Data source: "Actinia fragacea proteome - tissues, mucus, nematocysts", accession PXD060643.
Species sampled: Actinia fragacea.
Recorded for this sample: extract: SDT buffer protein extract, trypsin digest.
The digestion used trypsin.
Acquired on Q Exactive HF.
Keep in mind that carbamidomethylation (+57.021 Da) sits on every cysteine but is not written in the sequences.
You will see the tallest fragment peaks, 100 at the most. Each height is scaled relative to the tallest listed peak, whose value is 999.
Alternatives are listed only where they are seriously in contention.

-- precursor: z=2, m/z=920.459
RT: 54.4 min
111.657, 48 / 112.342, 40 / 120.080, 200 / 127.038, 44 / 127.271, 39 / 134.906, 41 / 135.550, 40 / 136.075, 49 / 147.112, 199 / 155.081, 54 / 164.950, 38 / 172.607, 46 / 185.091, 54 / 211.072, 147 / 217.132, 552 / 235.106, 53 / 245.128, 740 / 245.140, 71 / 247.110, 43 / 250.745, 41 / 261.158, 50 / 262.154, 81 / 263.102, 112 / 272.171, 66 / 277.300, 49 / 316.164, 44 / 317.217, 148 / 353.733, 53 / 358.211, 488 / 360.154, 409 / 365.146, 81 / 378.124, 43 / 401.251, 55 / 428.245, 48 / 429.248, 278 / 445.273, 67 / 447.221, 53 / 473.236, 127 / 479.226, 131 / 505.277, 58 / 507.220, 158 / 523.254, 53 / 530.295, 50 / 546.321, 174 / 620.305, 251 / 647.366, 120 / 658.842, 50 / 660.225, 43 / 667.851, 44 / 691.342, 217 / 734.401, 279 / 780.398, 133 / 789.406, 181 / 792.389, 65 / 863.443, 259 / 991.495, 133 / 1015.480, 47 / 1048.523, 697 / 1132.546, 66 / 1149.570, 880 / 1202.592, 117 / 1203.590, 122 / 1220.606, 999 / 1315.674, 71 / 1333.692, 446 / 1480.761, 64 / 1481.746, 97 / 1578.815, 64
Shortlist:
#1 FDPFLATGQESTTQGLK (0.99)
Modified residues: none; Intensity explained: 84%; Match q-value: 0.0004; Source protein: Uncharacterized protein LOC116290232 (LOC116290232, A0A6P8H9G2); Residues: 120-136; Measured neutral mass: 1838.903 Da; Termini: one end was not made by the enzyme; Residues whose order the peaks leave open: F1-D2, G15-L16
Fragment matches: 147.112 y1 | 317.217 y3 | 445.273 y4 | 546.321 y5 | 647.366 y6 | 734.401 y7 | 863.443 y8 | 991.495 y9 | 1048.523 y10 | 1149.570 y11 | 1220.606 y12 | 1333.692 y13 | 1480.761 y14 | 789.406 y15++ | 263.102 b2 | 360.154 b3 | 507.220 b4 | 620.305 b5 | 691.342 b6 | 792.389 b7 | 428.245 y4-NH3 | 1132.546 y11-NH3 | 1202.592 y12-H2O | 1203.590 y12-NH3 | 1315.674 y13-H2O | 658.842 y13-NH3++ | 780.398 y15-H2O++ | 235.106 a2 | 479.226 a4 | 217.132 int PF-CO | 245.128 int PF | 261.158 int FL | 358.211 int PFL | 429.248 int PFLA | 473.236 int DPFL | 530.295 int PFLAT | 120.080 immonium F